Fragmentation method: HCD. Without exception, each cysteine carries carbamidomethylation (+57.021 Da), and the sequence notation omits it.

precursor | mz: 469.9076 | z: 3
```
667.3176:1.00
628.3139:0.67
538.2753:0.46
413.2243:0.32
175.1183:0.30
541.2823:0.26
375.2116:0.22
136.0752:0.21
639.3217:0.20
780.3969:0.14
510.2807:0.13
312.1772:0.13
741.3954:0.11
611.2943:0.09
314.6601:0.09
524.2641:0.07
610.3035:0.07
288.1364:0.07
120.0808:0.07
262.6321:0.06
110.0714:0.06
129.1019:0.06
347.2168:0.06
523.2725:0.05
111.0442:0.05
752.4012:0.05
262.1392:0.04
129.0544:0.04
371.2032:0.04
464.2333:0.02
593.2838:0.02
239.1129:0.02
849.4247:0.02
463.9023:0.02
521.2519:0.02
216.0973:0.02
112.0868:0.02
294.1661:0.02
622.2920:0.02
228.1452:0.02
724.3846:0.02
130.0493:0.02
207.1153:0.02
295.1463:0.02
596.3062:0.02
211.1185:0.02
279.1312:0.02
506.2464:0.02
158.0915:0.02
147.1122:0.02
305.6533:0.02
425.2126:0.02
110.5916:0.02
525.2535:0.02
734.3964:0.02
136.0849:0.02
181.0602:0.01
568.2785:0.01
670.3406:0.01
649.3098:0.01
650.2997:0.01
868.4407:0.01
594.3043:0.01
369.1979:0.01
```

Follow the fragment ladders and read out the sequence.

For precursor m/z 469.9076 and charge 3+: neutral mass 1406.701 Da.

y series, read from the C-terminus, starting from water plus a proton (19.018):
y1 175.1183: +156.1005 = R
y2 312.1772: +137.0589 = H
y3 413.2243: +101.0471 = T
y4 541.2823: +128.0580 = Q
y5 628.3139: +87.0316 = S
y6 741.3954: +113.0815 = L/I
MH+ - last y ion: 666.31 = a stretch that the mass alone does not identify

b series read N-terminus first; origin at a proton (1.007):
b2 228.1452: +227.1379 = a mass that would fit A + R, or L/I + N, or Q + V
b3 375.2116: +147.0664 = F
b4 538.2753: +163.0637 = Y
b5 667.3176: +129.0423 = E
b6 780.3969: +113.0793 = L/I

Sequence with mass gaps: [227.1379 Da]FYELSQTHR. L = Leu or Ile.

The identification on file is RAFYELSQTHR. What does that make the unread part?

RA accounts for the 227.1379 gap (calc. 227.138).
Its calculated mass is 1406.705 Da, and the precursor gives 1406.701.

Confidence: very strong
Peak labels: y1 +R = 175.1183, y2 +H = 312.1772, y3 +T = 413.2243, y3^2 = 207.1153, y4 +Q = 541.2823, y5 +S = 628.3139, y5^2 = 314.6601, y6 +L = 741.3954, y6^2 = 371.2032, b2 +RA = 228.1452, b3 +F = 375.2116, b4 +Y = 538.2753, b5 +E = 667.3176, b6 +L = 780.3969, y1-NH3 = 158.0915, y2-H2O = 294.1661, y2-NH3 = 295.1463, y4-H2O = 523.2725, y4-H2O^2 = 262.1392, y4-NH3^2 = 262.6321, y5-H2O = 610.3035, y5-NH3 = 611.2943, y5-H2O^2 = 305.6533, b2-NH3 = 211.1185, b4-NH3 = 521.2519, b5-H2O = 649.3098, b7-H2O = 849.4247, b7-H2O^2 = 425.2126, a3 = 347.2168, a4 = 510.2807, a5 = 639.3217, a6 = 752.4012, precursor-H2O^3 = 463.9023, precursor-NH3^3 = 464.2333, SQ internal = 216.0973, TH internal = 239.1129, immonium H = 110.0714, immonium R-NH3 = 112.0868, immonium F = 120.0808, immonium Y = 136.0752